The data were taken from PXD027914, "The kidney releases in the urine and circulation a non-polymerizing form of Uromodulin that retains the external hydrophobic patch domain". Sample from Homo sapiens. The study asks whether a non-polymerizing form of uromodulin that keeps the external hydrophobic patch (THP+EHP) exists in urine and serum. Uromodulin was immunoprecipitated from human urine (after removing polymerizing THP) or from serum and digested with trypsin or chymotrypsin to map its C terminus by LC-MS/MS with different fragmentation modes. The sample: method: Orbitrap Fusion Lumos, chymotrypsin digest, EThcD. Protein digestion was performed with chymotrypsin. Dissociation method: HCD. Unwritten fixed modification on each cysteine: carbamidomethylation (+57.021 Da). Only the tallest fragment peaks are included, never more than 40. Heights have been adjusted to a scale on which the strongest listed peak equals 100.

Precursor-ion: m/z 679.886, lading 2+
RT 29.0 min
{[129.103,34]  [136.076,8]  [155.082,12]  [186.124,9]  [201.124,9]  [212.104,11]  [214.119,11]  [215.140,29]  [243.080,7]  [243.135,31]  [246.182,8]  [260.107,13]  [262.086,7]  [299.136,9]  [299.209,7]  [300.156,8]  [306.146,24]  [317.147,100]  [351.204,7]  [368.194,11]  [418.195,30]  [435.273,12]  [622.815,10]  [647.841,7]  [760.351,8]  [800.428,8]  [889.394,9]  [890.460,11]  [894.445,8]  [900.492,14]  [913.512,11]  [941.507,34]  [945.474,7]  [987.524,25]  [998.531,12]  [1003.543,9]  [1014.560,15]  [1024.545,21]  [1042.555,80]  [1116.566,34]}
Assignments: y2 246.182; y8 890.460; y9 1003.543; y1-18 129.103
Rank 1: KNILTSNNIDVK
Est. probability: 75%
Next best: -